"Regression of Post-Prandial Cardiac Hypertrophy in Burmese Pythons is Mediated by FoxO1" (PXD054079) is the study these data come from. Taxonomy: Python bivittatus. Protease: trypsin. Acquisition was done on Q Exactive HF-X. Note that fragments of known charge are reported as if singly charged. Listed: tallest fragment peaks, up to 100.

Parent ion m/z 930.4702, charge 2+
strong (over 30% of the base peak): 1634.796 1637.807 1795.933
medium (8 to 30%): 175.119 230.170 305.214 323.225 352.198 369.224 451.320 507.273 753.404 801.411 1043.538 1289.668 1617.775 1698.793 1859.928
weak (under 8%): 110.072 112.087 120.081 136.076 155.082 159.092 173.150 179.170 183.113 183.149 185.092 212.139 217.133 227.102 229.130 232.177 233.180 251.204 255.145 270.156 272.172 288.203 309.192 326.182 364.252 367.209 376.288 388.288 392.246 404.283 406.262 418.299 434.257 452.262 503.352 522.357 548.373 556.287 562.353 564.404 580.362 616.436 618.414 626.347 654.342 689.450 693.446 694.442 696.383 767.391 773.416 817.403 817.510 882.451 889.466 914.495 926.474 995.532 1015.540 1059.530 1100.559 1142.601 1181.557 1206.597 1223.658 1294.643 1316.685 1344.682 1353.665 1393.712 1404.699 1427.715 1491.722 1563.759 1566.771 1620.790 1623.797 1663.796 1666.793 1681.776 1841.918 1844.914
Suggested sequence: [+304.2071]-SDFFLEGPFM[+15.9949]PPR (firm, 99%)
Theoretical neutral mass: 1858.9248 Da
Mass error: +0.5 ppm
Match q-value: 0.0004
Source protein: Eukaryotic translation initiation factor 4 gamma 2 (EIF4G2, A0A9F5J756)
Organism: Python bivittatus
Order taken from the database: P8-F9
Annotated peaks: [(112.087, "R-NH3 immonium"), (120.081, "F immonium"), (175.119, "y(1)"), (255.145, "y(2)-NH3"), (272.172, "y(2)"), (305.214, "cleaved tag"), (352.198, "y(3)-NH3"), (364.252, "a(1)"), (369.224, "y(3)"), (392.246, "b(1)"), (452.262, "y(4)-CH4SO"), (507.273, "b(2)"), (626.347, "a(3)"), (654.342, "b(3)"), (696.383, "y(6)-CH4SO"), (753.404, "y(7)-CH4SO"), (773.416, "a(4)"), (801.411, "b(4)"), (817.403, "y(7)"), (882.451, "y(8)-CH4SO"), (914.495, "b(5)"), (995.532, "y(9)-CH4SO"), (1015.540, "a(6)"), (1043.538, "b(6)"), (1059.530, "y(9)"), (1100.559, "b(7)"), (1142.601, "y(10)-CH4SO"), (1206.597, "y(10)"), (1289.668, "y(11)-CH4SO"), (1316.685, "a(9)"), (1344.682, "b(9)"), (1353.665, "y(11)"), (1404.699, "y(12)-CH4SO"), (1427.715, "b(10)-CH4SO"), (1491.722, "b(10)"), (1859.928, "p")]